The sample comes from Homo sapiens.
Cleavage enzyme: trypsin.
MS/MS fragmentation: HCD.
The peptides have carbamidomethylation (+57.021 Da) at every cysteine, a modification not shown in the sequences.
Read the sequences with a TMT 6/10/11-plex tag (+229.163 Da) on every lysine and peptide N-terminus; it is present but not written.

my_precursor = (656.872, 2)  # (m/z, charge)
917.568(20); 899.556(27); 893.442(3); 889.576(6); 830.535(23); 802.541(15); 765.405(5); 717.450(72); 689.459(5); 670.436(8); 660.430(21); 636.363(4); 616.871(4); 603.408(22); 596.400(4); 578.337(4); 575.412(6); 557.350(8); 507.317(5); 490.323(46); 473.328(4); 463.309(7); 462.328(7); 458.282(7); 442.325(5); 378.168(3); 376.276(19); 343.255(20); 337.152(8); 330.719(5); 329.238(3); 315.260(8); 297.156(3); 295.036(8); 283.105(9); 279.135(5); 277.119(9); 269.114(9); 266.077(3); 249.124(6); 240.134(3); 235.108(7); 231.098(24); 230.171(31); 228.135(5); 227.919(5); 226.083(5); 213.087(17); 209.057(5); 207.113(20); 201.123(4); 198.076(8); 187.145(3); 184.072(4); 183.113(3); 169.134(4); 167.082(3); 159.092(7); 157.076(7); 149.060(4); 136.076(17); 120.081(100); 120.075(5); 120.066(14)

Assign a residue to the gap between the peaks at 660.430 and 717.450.
Taking the difference yields 57.020, in agreement with glycine (G), residue mass 57.021.

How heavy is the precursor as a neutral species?
Neutral mass: 1311.729 Da; formula: (m/z − 1.00728) × 2.

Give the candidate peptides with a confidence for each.
LFIGGLSFET [near certain]

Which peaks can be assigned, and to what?
120.066 (y1) | 120.081 (imm(F)) | 183.113 (int(LS-H2O)) | 201.123 (int(LS)) | 207.113 (int(SF-CO)) | 228.135 (int(IGG)) | 230.171 (cleaved tag) | 231.098 (y2-H2O) | 235.108 (int(SF)) | 249.124 (int(FE-CO)) | 277.119 (int(FE)) | 315.260 (a1) | 343.255 (b1) | 378.168 (y3-H2O) | 462.328 (a2) | 490.323 (b2) | 575.412 (a3) | 603.408 (b3) | 660.430 (b4) | 689.459 (a5) | 717.450 (b5) | 802.541 (a6) | 830.535 (b6) | 889.576 (a7) | 899.556 (b7-H2O) | 917.568 (b7)

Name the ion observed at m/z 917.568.
Ion: b7. m/z: 917.568. Corresponds to the first 7 residues (LFIGGLS), charge 1+.

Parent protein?
Heterogeneous nuclear ribonucleoprotein A1 (HNRNPA1, P09651), residues 16 to 25 (shared; other genes: 4).